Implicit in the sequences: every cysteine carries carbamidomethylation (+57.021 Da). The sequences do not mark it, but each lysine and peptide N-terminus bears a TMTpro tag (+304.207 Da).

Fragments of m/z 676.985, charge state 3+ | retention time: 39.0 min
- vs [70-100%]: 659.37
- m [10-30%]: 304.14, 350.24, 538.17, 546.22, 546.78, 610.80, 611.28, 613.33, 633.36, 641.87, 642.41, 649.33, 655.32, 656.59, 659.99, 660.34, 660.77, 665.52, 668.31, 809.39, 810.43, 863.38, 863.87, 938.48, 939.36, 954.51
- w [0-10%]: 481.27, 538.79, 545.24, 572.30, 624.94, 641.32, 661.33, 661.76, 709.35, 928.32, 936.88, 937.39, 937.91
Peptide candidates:
  SSTESGTHEGFTAEER (0.90)
Intensity explained: 34%; Backbone bonds with an ion: 6 of 15; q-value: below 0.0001; From protein: YdhG-like domain-containing protein (KY5_7662c, A0A291QLH9); Location: 2-17; Neutral mass: 2027.933 Da
Peak labels: 610.80 [b9++]; 809.39 [y7]; 863.87 [b14++]; 938.48 [y8]; 538.17 [y9++]; 810.43 [y7 13C]; 660.77 [y12++]; 954.51 [b7]; 939.36 [y8 13C]; 304.14 [y2]; 546.22 [b8++]; 928.32 [b15++]; 709.35 [b4]

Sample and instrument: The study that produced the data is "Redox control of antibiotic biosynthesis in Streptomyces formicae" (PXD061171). The sample material stems from Streptomyces formicae. Sample conditions: material: whole-cell biomass; medium: SFM agar; time: 5 days growth. Peptides were generated by digestion with trypsin. Instrument = Orbitrap Eclipse; fragmentation = CID. Expect fragment mass errors of up to 0.5 m/z.